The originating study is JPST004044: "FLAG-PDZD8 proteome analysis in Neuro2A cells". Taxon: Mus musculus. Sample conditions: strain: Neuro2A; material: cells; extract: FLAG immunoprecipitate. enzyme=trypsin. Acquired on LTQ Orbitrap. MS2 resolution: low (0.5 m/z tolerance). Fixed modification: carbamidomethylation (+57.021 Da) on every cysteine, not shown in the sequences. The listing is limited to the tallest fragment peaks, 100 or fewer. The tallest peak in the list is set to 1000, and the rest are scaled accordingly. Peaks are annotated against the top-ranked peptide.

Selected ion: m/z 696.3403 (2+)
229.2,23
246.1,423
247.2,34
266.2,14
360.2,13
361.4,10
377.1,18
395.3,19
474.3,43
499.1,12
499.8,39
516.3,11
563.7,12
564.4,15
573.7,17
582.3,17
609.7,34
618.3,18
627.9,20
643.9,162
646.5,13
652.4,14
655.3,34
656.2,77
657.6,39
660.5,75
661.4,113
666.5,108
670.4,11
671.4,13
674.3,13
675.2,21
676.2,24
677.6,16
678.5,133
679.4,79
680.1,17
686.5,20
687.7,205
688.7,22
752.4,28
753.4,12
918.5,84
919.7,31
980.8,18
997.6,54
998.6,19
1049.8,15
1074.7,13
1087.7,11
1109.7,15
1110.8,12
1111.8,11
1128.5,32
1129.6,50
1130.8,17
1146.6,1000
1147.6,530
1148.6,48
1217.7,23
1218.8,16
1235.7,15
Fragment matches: y2 +AR = 246.1 | y4 +ID = 474.3 | y8 = 997.6 | y10++ +QE = 627.9 | b7 = 918.5 | b9 +ID = 1146.6 | b10 +A = 1217.7 | y2-NH3 = 229.2 | b9-H2O = 1128.5 | b9-NH3 = 1129.6 | precursor-H2O++ = 687.7 | y8 isotope = 998.6 | b9-NH3 isotope = 1130.8 | b9 isotope = 1147.6 | b10 isotope = 1218.8
Possible peptides:
  HQEHRTEIDAR, 0.99
Modified residues: none | Elemental formula: C56H90N22O20 | Calculated mass: 1390.6702 Da | Error: -3.0 ppm | Cleavages seen: 5 of 10 | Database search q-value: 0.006 | Protein: Spectrin alpha chain, non-erythrocytic 1 (Sptan1, P16546) | Location: 1381-1391 | Order not fixed by the main ion series: Q2-E3, H4-E7, I8-D9